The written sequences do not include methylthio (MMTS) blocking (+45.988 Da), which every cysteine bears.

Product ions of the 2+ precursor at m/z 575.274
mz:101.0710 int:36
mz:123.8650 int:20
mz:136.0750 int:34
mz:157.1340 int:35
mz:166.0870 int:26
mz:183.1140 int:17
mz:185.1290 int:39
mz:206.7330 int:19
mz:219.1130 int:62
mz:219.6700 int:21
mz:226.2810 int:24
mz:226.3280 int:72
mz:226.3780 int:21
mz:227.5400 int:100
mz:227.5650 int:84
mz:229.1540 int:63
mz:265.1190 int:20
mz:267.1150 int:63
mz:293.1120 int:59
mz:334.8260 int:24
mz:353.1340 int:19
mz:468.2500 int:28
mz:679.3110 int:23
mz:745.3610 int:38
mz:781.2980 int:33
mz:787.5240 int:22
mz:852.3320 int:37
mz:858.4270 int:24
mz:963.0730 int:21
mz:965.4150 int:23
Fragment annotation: b2 = 185.1290 | y7 = 852.3320 | imm Q = 101.0710 | a2 = 157.1340 | y6 = 781.2980 | y8 = 965.4150
Suggested sequence: LALAAQECER, probability 90%
PTMs: only the fixed ones; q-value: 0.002; Order not shown by the fragments: L1-A2, A5-R10

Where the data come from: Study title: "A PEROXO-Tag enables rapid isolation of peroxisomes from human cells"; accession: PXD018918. Sample organism: Homo sapiens. The sample: strain: HEK293T; material: whole-cell lysate; extract: none (whole-cell digest); pool: Control-PEROXO and HA-PEROXO cells combined, high pH fractionated. Proteins were subjected to digestion with trypsin. Tandem mass spectra were obtained on Q Exactive HF-X.